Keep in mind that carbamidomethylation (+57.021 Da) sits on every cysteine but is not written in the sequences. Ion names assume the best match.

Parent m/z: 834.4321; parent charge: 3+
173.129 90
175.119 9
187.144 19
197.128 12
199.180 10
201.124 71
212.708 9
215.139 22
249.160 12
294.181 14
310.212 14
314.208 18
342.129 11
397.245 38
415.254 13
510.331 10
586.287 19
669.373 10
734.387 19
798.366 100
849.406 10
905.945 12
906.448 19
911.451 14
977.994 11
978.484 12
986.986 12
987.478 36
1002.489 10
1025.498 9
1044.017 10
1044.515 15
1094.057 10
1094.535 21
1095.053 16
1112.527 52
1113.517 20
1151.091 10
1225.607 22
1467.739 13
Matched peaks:
  294.181 y2 +FK
  586.287 y4 +EY
  798.366 y6 +PD
  911.451 y7 +I
  1025.498 y8 +N
  1112.527 y9 +S
  1225.607 y10 +I
  1467.739 y12 +NK
  734.387 y12++
  849.406 y14++ +DN[+0.9840]
  905.945 y15++ +L
  987.478 y16++ +Y
  1044.017 y17++ +L
  1094.535 y18++ +T
  1151.091 y19++ +L
  201.124 b2 +SL
  314.208 b3 +L
  415.254 b4 +T
  978.484 y16-H2O++
  397.245 b4-H2O
  510.331 b5-H2O
  173.129 a2
  187.144 LT-CO internal
  197.128 LT-H2O internal
  215.139 LT internal
  342.129 PDE internal
  906.448 y15++ isotope
  1044.515 y17++ isotope
Peptide: SLLTLYLDN[+0.9840]NKISNIPDEYFK
Confidence: favoured
Alternatives: SLLTLYLDNN[+0.9840]KISNIPDEYFK, outside chance
Taxon: Homo sapiens

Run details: The sample is from Homo sapiens. Experimental condition: material: lung tissue; clinical group: adjacent non-malignant lung tissue; method: nanoLC-MS/MS, Q Exactive Plus, data-dependent, label-free. Frag. method: HCD.